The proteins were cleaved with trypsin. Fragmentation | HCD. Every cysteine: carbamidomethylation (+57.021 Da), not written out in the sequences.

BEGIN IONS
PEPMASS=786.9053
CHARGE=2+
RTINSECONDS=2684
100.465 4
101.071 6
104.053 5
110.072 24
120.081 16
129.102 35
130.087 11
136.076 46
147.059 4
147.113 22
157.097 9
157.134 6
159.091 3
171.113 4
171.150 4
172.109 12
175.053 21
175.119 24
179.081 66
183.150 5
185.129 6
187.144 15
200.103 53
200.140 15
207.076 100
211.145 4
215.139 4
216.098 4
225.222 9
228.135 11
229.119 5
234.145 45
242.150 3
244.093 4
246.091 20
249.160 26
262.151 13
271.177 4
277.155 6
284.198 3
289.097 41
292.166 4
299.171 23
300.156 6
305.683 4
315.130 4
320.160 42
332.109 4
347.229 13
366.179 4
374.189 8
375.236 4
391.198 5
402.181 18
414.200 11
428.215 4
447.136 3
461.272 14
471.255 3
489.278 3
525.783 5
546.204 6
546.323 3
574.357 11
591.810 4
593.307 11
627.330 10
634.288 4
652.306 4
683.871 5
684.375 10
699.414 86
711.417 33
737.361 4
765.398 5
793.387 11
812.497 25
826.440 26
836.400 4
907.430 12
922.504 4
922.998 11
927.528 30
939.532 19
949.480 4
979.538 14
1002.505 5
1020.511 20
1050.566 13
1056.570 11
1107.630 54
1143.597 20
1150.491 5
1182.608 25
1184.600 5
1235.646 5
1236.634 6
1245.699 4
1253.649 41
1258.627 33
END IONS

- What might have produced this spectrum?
  [+43.0058]-YIADQLDHLNISK
Estimated probability: 85%
Competing matches: another sequence or form - 15%

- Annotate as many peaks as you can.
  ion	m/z
y1	147.113
y2	234.145
y3	347.229
y4	461.272
y5	574.357
y6	711.417
y7	826.440
y8	939.532
y10	1182.608
y10++	591.810
y11	1253.649
y11++	627.330
y12++	683.871
b1	207.076
b2	320.160
b3	391.198
b5	634.288
y1-H2O	129.102
y1-NH3	130.087
y8-NH3	922.504
y9-NH3	1050.566
y9-NH3++	525.783
y11-H2O	1235.646
y11-NH3	1236.634
a1	179.081
a2	292.166
int. IAD	300.156
int. ADQ	315.130
int. LDH	366.179
int. IADQ	428.215
imm Q	101.071
imm H	110.072
imm Y	136.076

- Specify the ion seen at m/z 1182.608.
  The peak at m/z 1182.608 belongs to y10, i.e. the last 10 residues (DQLDHLNISK), charge 1+.

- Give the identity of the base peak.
  The peak at m/z 207.076 belongs to b1, i.e. the first residue (Y), charge 1+.